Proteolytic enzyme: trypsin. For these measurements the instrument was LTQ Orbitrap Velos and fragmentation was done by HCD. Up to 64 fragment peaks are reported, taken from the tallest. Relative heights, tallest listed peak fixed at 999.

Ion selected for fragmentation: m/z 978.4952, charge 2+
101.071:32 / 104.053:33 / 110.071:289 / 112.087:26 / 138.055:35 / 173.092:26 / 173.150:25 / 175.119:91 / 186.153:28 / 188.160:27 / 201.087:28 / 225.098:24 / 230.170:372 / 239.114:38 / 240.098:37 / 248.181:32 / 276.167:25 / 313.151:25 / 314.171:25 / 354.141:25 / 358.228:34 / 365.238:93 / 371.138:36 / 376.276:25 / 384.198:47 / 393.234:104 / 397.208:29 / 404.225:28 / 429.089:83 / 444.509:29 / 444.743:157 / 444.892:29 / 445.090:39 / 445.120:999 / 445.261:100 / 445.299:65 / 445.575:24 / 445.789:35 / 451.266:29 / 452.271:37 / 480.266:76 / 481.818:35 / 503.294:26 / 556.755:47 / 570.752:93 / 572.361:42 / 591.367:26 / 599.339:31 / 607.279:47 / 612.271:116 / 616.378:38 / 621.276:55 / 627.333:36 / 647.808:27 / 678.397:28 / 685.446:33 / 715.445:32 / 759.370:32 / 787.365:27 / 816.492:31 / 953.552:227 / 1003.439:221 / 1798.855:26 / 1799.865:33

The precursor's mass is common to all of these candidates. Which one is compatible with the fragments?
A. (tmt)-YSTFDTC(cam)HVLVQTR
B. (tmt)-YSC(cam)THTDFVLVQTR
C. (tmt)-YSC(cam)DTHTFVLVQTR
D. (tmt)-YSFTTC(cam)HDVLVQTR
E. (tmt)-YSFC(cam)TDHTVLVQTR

Choice E ((tmt)-YSFC(cam)TDHTVLVQTR).

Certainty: 0.99
Matched peaks: 175.119 y1 | 276.167 y2 | 404.225 y3 | 503.294 y4 | 616.378 y5 | 715.445 y6 | 816.492 y7 | 953.552 y8 | 393.234 b1 | 480.266 b2 | 627.333 b3 | 787.365 b4 | 1003.439 b6 | 570.752 b7 2+ | 621.276 b8 2+ | 612.271 b8-H2O 2+ | 365.238 a1 | 452.271 a2 | 599.339 a3 | 759.370 a4 | 354.141 int TDH | 451.266 int HTVL | 101.071 Q immonium | 110.071 H immonium | 112.087 R-NH3 immonium | 230.170 cleaved tag